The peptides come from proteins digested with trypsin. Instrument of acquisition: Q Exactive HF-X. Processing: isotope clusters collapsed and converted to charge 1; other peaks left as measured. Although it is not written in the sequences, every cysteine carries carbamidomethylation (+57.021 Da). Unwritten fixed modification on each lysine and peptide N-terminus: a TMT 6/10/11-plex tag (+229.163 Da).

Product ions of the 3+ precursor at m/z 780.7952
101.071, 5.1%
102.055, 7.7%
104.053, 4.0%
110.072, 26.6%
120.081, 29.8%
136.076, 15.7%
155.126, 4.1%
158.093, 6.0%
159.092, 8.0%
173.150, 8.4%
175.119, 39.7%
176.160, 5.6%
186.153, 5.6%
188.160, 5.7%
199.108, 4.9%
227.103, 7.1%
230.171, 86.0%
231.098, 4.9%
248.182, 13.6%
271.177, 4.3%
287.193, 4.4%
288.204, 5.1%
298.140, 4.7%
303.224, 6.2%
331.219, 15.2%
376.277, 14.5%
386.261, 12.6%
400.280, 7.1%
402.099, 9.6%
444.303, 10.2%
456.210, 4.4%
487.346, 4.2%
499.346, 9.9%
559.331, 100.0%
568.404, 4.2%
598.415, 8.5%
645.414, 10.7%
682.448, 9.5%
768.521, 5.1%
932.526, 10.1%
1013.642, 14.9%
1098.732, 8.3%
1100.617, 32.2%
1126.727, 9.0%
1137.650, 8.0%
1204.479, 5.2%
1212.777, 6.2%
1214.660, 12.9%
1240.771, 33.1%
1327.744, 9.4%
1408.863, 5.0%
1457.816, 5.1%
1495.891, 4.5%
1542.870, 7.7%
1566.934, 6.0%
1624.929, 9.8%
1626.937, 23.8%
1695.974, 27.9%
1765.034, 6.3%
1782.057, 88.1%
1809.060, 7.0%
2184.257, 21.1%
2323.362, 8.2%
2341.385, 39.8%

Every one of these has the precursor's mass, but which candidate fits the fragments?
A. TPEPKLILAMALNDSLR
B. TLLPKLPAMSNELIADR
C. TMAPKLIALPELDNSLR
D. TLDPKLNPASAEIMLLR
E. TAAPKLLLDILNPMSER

D; TLDPKLNPASAEIMLLR.

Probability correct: 0.99
Peak identities:
m/z 559.331: b3
m/z 1782.057: y14
m/z 230.171: tag ion
m/z 175.119: y1
m/z 1240.771: b7
m/z 1100.617: y10
m/z 1695.974: b12
m/z 331.219: b1
m/z 1013.642: b5
m/z 1214.660: y11
m/z 645.414: y5
m/z 444.303: b2
m/z 932.526: y8
m/z 682.448: int PKLN
m/z 1327.744: y12
m/z 1126.727: b6
m/z 1098.732: a6
m/z 102.055: imm. E
m/z 1809.060: b13
m/z 1765.034: y14-NH3
m/z 303.224: a1
m/z 1212.777: a7
m/z 1566.934: b11
m/z 158.093: y1-NH3
m/z 288.204: y2
m/z 1408.863: b9
m/z 1495.891: b10
m/z 456.210: int PASAE
m/z 271.177: y2-NH3
m/z 568.404: int PKL
m/z 104.053: imm. M